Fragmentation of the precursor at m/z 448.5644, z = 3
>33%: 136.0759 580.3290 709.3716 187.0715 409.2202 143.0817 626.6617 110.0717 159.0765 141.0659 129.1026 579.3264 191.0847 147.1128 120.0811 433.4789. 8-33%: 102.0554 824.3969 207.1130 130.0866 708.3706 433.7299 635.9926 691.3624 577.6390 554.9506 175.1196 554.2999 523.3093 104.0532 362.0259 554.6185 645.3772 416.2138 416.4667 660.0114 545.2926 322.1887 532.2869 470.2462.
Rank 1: SMETHIIHTFK
Est. probability: 0.90
Molecular formula: C60H94N16O17S
Explained intensity: 24%
Source protein: Riboflavin kinase (Rfk, Q8CFV9)
Residues: 77-87
Measured neutral mass: 1342.671 Da
Peaks accounted for:
147.1128 y1
532.2869 y4
645.3772 y5
129.1026 y1-18
130.0866 y1-17
554.2999 y9-18^2
191.0847 a2
102.0554 Imm-E
104.0532 Imm-M
110.0717 Imm-H
120.0811 Imm-F

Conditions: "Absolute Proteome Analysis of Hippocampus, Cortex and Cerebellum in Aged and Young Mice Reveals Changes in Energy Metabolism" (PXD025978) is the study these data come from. The sample was obtained from Mus musculus. Recorded for this sample: strain: C57BL/10J; extract: SDS lysate, MED FASP LysC and trypsin digest. Enzyme used for proteolysis: trypsin. The fragmentation method was HCD, and the measurements were made on Q Exactive HF.